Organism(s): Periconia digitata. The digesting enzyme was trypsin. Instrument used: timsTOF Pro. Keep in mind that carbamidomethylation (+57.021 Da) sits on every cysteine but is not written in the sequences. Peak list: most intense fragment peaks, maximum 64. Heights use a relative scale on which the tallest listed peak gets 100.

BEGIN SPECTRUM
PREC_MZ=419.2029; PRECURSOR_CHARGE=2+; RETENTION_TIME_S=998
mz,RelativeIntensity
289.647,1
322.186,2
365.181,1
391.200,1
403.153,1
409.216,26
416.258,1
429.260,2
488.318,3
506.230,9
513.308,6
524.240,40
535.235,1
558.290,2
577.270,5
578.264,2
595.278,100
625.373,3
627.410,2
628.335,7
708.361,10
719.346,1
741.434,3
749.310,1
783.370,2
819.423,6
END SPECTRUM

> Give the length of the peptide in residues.
The peptide is 7 residues long.

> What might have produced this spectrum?
- ELADSFR (99%)

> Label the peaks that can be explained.
595.28 = y5; 524.24 = y4; 409.22 = y3; 708.36 = y6; 506.23 = y4-18; 577.27 = y5-18; 322.19 = y2

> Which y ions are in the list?
y2, y3, y4, y5 and y6.

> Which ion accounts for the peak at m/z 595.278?
The signal at m/z 595.278 corresponds to y5, namely the last 5 residues (ADSFR), charge 1+.

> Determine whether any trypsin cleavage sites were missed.
It has none.